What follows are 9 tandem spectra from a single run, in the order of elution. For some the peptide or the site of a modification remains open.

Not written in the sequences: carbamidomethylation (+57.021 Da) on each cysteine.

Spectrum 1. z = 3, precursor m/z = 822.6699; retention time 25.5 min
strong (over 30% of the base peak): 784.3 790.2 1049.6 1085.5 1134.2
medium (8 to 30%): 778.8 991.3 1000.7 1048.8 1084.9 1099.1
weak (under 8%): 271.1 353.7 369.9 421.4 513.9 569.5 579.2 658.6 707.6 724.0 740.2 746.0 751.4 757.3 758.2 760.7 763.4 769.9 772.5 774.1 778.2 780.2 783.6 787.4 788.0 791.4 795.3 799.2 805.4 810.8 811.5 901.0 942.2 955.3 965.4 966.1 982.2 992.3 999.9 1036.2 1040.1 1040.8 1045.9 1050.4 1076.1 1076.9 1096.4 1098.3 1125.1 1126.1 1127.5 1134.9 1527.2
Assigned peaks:
421.4: y(7)++
513.9: y(9)++
707.6: y(12)++
901.0: y(15)++
1048.8: y(17)++
1134.2: y(19)++
999.9: y(17)-H3PO4++
1040.1: y(17)-H2O++
1084.9: y(19)-H3PO4++
1125.1: y(19)-H2O++
778.2: b(7)-NH3+
1036.2: b(9)-NH3+
790.2: p-H3PO4+++
Best match: AQAVS(+79.97)EEEEEEEGQSSS(+79.97)PKKK (moderate, 70%); AQAVS(+79.97)EEEEEEEGQSS(+79.97)SPKKK (very low, 15%); AQAVS(+79.97)EEEEEEEGQS(+79.97)SSPKKK (very low, 10%)
The fragments leave the site open.

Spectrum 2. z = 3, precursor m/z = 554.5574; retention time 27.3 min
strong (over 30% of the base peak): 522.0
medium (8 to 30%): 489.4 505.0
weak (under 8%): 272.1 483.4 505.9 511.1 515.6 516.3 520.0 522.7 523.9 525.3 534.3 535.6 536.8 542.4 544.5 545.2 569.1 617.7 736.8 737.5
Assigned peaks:
520.0: y(10)-H3PO4++
522.0: p-H3PO4+++
Best match: RS(+79.97)SDGSLS(+79.97)HEDLAK (very low, 20%); RSS(+79.97)DGSLS(+79.97)HEDLAK (very low, 15%); RS(+79.97)SDGS(+79.97)LSHEDLAK (very low, 10%); RSS(+79.97)DGS(+79.97)LSHEDLAK (very low, 10%); anything else (low, 45%)
The fragments leave the site open.

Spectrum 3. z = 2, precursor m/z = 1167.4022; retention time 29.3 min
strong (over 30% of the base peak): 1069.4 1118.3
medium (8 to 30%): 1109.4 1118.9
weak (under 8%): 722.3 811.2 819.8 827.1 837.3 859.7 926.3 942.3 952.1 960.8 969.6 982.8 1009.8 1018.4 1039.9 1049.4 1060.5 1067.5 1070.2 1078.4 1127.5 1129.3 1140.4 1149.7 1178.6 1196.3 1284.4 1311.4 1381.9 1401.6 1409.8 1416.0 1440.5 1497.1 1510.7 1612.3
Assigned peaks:
722.3: y(5)+
837.3: y(6)+
1311.4: y(10)+
1497.1: b(12)+
960.8: y(15)-H3PO4++
1018.4: y(16)-H3PO4++
1118.3: p-H3PO4++
Best match: SLDS(+79.97)DES(+79.97)EDEDDDYQQKR (high, 95%)

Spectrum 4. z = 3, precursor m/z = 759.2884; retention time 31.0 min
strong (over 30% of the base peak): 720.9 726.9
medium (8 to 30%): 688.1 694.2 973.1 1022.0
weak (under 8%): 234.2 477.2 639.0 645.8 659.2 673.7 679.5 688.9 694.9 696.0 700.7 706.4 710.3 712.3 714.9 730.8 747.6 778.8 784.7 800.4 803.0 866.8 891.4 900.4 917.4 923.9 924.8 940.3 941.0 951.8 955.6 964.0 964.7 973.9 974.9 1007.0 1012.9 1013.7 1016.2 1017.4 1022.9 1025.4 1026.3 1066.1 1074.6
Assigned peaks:
234.2: y(2)+
688.1: y(11)++
1017.4: b(8)+
1022.0: b(16)++
1025.4: y(17)-H3PO4++
973.1: b(16)-H3PO4++
1012.9: b(16)-H2O++
726.9: p-H3PO4+++
Best match: KTS(+79.97)FDENDS(+79.97)EELEDKDSK (high, 85%); KT(+79.97)SFDENDS(+79.97)EELEDKDSK (very low, 10%)
The fragments leave the site open.

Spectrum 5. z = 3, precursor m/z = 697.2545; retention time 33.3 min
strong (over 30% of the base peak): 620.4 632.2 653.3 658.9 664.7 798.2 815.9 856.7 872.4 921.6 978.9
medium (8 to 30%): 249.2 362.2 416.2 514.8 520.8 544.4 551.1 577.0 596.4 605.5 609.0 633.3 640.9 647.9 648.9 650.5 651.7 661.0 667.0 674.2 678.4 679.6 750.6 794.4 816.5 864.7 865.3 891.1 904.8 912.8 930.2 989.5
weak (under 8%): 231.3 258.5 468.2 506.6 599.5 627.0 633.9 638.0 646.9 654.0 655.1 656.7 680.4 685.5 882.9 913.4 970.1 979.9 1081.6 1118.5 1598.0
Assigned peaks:
249.2: y(2)+
362.2: y(3)+
794.4: y(7)+
798.2: y(14)++
658.9: y(17)+++
506.6: b(8)++
648.9: b(11)++
864.7: b(15)++
577.0: b(15)+++
921.6: b(16)++
978.9: b(17)++
514.8: b(9)-H3PO4++
520.8: b(14)-H3PO4+++
815.9: b(15)-H3PO4++
544.4: b(15)-H3PO4+++
872.4: b(16)-H3PO4++
620.4: b(17)-H3PO4+++
468.2: a(4)+
912.8: b(16)-NH3++ or b(16)-H2O++
930.2: y(16)++ or b(17)-H3PO4++
664.7: p-H3PO4+++
Best match: DDKHGS(+79.97)YENAVHS(+79.97)GALDD (high, 90%); DDKHGSY(+79.97)ENAVHS(+79.97)GALDD (very low, 5%)
The fragments leave the site open.

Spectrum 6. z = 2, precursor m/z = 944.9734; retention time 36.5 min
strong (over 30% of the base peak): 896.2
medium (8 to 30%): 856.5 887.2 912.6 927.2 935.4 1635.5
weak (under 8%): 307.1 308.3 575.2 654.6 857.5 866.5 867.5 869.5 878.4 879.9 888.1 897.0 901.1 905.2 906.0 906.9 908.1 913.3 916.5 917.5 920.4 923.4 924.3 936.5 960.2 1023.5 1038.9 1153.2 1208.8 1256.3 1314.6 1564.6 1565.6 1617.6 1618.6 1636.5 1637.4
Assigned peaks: -
Best match: unknown

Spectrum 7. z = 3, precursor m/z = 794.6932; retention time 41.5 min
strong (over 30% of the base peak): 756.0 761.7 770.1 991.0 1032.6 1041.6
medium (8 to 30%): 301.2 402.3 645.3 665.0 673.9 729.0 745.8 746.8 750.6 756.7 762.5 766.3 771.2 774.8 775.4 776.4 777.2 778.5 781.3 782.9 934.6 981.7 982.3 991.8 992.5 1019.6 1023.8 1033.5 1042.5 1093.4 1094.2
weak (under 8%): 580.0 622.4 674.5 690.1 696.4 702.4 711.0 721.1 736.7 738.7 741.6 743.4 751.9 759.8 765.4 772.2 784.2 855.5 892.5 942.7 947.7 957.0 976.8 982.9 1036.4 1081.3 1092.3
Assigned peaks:
301.2: y(3)+
402.3: y(4)+
892.5: y(8)+
1036.4: y(10)+
1093.4: y(11)+
756.0: y(15)++
775.4: b(6)+
580.0: b(10)++
645.3: b(11)++
673.9: b(12)++
702.4: b(13)++
745.8: b(14)++
934.6: b(17)++
991.0: b(18)++
1041.6: b(19)++
1019.6: y(10)-NH3+
665.0: b(12)-H2O++
992.5: b(19)-H3PO4++
1032.6: b(19)-H2O++
761.7: p-H3PO4+++
776.4: b(6)+ 13C
Best match: SRWDETPASQMGGST(+79.97)PVLTPGK (high, 85%); SRWDETPASQMGGS(+79.97)TPVLTPGK (very low, 5%)
The fragments leave the site open.

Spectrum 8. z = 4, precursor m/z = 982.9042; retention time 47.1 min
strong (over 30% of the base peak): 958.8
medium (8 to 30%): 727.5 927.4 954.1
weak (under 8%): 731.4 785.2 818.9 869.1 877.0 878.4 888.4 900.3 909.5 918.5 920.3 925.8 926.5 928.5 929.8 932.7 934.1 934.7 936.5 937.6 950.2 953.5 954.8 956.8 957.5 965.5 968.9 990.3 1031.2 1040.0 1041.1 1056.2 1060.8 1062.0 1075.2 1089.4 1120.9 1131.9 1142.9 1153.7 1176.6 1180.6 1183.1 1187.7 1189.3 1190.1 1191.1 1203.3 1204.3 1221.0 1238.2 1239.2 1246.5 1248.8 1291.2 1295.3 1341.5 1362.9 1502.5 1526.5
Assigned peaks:
927.4: y(8)+
727.5: y(12)++
1176.6: b(11)+
1040.0: b(18)++
1131.9: b(20)-H3PO4++
958.8: p-H3PO4++++
Best match: ANTSSDLEKDDDAYKT(+79.97)EDS(+79.97)DDIHFEPVVQMPEK (very low, 35%); ANTS(+79.97)SDLEKDDDAYKTEDS(+79.97)DDIHFEPVVQMPEK (very low, 15%); ANTSS(+79.97)DLEKDDDAYKTEDS(+79.97)DDIHFEPVVQMPEK (very low, 15%); ANTSSDLEKDDDAY(+79.97)KTEDS(+79.97)DDIHFEPVVQMPEK (very low, 15%); anything else (very low, 20%)
The fragments leave the site open.

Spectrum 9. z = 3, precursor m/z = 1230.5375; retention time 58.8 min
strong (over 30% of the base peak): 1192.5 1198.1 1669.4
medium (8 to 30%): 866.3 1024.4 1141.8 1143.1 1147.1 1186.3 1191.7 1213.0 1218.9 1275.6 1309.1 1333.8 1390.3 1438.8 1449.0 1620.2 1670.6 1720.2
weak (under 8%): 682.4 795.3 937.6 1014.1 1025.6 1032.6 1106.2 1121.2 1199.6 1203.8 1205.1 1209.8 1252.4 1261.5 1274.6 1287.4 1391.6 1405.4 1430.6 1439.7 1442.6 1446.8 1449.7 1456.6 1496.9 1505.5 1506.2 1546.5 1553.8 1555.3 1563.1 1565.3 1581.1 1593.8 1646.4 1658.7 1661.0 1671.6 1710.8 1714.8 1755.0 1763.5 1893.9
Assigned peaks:
795.3: y(7)+
866.3: y(8)+
937.6: y(9)+
1024.4: y(10)+
1252.4: y(12)+
1014.1: y(18)++
1143.1: y(20)++
1449.0: y(25)++
1505.5: y(26)++
1669.4: y(29)++
1720.2: y(30)++
1147.1: y(30)+++
1405.4: b(12)+
1333.8: b(22)++
1456.6: y(26)-H3PO4++
1620.2: y(29)-H3PO4++
1646.4: b(14)-NH3+
1106.2: b(19)-H3PO4++
1438.8: b(25)-H2O++
1191.7: y(21)-H2O++ or y(21)-NH3++
1192.5: y(31)+++ or b(11)-H3PO4+
1198.1: p-H3PO4+++
1025.6: y(10)+ 13C
Best match: NHTPMVINS(+79.97)DTDEEEEEEEEEVSAALTLAHLK (high, 85%); NHTPMVINSDT(+79.97)DEEEEEEEEEVSAALTLAHLK (very low, 15%)
The fragments leave the site open.

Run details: The sample is from Mus musculus. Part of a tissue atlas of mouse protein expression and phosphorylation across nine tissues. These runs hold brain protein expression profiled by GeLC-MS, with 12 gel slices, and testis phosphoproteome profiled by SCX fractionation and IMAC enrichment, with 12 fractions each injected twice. Tissue protein extracts separated by SDS-PAGE (65 µg), gel slices digested in-gel with trypsin; phosphopeptides enriched by SCX fractionation and IMAC; LC-MS/MS on LTQ-Velos-Orbitrap. The sample: run type: fraction series; material: testis; extract: phosphopeptides, SCX-IMAC enrichment; fraction: 10. Enzyme used for proteolysis: trypsin. MS/MS fragmentation: CID. The fragment scans are low resolution (about ±0.5 m/z).